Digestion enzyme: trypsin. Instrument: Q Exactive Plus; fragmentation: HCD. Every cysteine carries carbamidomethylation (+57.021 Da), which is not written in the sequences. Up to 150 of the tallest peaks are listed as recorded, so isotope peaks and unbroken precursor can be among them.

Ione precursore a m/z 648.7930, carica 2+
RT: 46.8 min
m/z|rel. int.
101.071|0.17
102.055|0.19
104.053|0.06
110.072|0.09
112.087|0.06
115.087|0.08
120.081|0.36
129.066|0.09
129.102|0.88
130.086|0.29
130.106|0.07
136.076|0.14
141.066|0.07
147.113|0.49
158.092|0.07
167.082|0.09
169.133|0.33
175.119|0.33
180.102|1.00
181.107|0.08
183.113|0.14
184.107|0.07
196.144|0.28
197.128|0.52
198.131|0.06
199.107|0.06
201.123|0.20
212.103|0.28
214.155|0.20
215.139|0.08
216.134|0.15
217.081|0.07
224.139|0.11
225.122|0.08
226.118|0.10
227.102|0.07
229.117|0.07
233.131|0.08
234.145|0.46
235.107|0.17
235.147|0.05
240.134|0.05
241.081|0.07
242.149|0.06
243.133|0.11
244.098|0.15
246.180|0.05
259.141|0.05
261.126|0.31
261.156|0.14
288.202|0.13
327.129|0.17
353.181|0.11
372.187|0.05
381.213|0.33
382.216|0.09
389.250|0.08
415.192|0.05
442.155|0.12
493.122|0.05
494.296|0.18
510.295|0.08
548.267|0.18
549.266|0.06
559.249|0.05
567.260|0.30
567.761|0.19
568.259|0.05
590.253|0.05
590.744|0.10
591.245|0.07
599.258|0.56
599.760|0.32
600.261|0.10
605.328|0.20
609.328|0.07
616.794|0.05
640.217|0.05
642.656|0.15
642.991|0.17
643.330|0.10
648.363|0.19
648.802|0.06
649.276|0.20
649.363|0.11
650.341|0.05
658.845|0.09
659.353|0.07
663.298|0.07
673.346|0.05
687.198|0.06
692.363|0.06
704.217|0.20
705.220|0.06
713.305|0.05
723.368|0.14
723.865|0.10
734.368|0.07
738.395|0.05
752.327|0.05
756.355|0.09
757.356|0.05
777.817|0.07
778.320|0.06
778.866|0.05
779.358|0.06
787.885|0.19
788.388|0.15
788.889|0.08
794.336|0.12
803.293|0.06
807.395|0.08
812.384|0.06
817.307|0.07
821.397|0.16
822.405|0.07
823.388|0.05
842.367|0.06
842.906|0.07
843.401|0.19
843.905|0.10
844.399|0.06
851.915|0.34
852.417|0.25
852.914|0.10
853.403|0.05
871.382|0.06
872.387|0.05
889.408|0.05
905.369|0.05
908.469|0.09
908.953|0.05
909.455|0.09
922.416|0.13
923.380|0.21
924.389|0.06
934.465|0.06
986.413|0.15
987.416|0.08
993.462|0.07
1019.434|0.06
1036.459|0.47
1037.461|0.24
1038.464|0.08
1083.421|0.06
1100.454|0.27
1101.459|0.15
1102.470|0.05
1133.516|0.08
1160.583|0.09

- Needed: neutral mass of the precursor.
  By the relation M = (m/z − 1.00728) × 2, M is 1295.571 Da.

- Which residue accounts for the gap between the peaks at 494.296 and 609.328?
  Subtraction gives 115.032, which matches the residue mass of aspartate (D) (115.027).

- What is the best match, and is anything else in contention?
  #1 VPNDDM[Oxidation]DIFSK 99%

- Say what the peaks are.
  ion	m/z
y1-H2O	129.102
y10²⁺	599.258
b2	197.128
y1	147.113
y9-CH4SO	1036.459
y2	234.145
imm F	120.081
y3	381.213
a2	169.133
y10²⁺ 13C	599.760
y10-CH4SO²⁺	567.260
y1-NH3	130.086
y9	1100.454
y9-CH4SO 13C	1037.461
internal PNDDM[Oxidation]D	704.217
y10-CH4SO²⁺ 13C	567.761
y4	494.296
internal PND	327.129
y8	986.413
y9 13C	1101.459
y2-H2O	216.134
y8-CH4SO	922.416
internal PNDD	442.155
y10-NH3²⁺	590.744
y10²⁺ 13C2	600.261
y3 13C	382.216
y6	756.355
y8 13C	987.416
y9-CH4SO 13C2	1038.464
y10-CH4SO	1133.516
y10-NH3²⁺ 13C	591.245
y1-H2O 13C	130.106
y5	609.328
y6-CH4SO	692.363
imm M	104.053
y7	871.382
b7	803.293
b2 13C	198.131
y9-NH3	1083.421
internal PNDDM[Oxidation]D 13C	705.220
y9 13C2	1102.470
y10-CH4SO²⁺ 13C2	568.259
internal DDM[Oxidation]D	493.122
y2 13C	235.147
y10-H2O²⁺	590.253
precursor-CH4SO²⁺	616.794
y7 13C	872.387
y6 13C	757.356
Looks chimeric with: QLQEERPELSESELTR [z=3] - y1 175.119, b2 242.149, y3 389.250, y5 605.328, y6 734.368, y7 821.397, y10 1160.583